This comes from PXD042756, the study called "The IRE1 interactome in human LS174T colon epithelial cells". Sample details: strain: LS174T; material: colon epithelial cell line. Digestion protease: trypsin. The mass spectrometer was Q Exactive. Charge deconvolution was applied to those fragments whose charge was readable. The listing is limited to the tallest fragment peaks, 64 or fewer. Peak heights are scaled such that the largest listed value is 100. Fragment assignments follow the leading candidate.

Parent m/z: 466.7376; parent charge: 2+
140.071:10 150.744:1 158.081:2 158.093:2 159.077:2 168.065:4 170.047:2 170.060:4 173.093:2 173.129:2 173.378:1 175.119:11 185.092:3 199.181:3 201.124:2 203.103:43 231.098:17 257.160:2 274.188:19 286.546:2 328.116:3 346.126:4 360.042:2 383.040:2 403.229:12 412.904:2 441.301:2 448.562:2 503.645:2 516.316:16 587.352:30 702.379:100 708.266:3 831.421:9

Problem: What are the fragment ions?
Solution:
175.119,y1 +R
274.188,y2 +V
403.229,y3 +E
516.316,y4 +L
587.352,y5 +A
702.379,y6 +D
831.421,y7 +E
231.098,b2 +TE
346.126,b3 +D
158.093,y1-NH3
257.160,y2-NH3
328.116,b3-H2O
203.103,a2

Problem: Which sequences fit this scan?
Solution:
* TEDALEVR - 99%

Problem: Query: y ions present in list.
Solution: y1, y2, y3, y4, y5, y6 and y7.